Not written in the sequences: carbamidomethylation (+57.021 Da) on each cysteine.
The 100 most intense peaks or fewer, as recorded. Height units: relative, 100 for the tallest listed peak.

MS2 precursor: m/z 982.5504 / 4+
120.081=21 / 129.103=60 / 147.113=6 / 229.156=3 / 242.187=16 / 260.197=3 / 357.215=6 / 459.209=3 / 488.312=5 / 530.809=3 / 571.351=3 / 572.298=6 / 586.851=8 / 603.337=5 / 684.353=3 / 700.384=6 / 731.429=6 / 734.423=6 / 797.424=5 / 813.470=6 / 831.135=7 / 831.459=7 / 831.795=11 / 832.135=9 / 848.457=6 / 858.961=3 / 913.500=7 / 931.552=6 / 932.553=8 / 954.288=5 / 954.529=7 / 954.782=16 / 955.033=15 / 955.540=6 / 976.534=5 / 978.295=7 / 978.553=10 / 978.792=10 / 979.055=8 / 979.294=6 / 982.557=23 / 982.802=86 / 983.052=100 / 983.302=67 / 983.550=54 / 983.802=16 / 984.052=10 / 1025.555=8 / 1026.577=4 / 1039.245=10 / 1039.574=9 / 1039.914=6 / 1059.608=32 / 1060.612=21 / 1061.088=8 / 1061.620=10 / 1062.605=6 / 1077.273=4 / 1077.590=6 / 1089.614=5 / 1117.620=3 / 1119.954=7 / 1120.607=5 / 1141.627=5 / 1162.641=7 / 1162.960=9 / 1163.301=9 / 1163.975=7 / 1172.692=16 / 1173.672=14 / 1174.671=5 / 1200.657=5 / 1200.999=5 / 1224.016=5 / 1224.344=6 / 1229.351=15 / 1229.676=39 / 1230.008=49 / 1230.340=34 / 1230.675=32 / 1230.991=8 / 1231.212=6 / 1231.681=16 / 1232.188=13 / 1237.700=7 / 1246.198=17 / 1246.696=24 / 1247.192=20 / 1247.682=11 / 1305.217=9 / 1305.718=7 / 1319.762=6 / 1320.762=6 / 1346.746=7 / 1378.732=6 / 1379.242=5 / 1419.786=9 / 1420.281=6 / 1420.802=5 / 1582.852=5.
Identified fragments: 147.113 = y1 +K | 260.197 = y2 +L | 488.312 = y4 +EV | 603.337 = y5 +D | 731.429 = y6 +K | 931.552 = y8 +SL | 1059.608 = y10 +GA | 1172.692 = y11 +L | 586.851 = y11(2+) | 1319.762 = y12 +F | 1246.198 = y22(2+) | 831.135 = y22(3+) | 1419.786 = y25(2+) +FSL | 1162.641 = y30(3+) | 1229.351 = y32(3+) +SL | 242.187 = b2 +IK | 571.351 = b5 +SLE | 700.384 = b6 +E | 813.470 = b7 +I | 976.534 = b8 +Y | 1089.614 = b9 +L | 1173.672 = b20(2+) | 129.103 = y1-H2O | 357.215 = y6-H2O(2+) | 1237.700 = y22-NH3(2+) | 978.295 = p-NH3(4+) | 982.557 = p(4+) | 459.209 = int. SLEE | 120.081 = imm(F) | 978.553 = p-NH3(4+)+i | 982.802 = p(4+)+i | 983.052 = p(4+)+2i | 983.302 = p(4+)+3i | 1060.612 = y10+i | 1061.620 = y10+2i | 1229.676 = y32(3+)+i | 1230.008 = y32(3+)+2i | 1230.340 = y32(3+)+3i | 1246.696 = y22(2+)+i | 1247.192 = y22(2+)+2i | 1320.762 = y12+i | 1420.281 = y25(2+)+i
Likeliest peptide: IKSLEEIYLFSLPIKESEIIDFFLGASLKDEVLK [firm, 99%]
Error: +3.6 ppm
Share of listed intensity explained: 62%
Bond coverage: 18 of 33
Source protein: Small ribosomal subunit protein uS5 (RPS2, P15880)
Stretches of unproven order: I1-K2, S3-L4, F10-L12, P13-I20, D21-F22, G25-A26, S27-L28, E31-V32

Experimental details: Organism of origin: Homo sapiens. Digestion was done with trypsin. Fragmentation: HCD.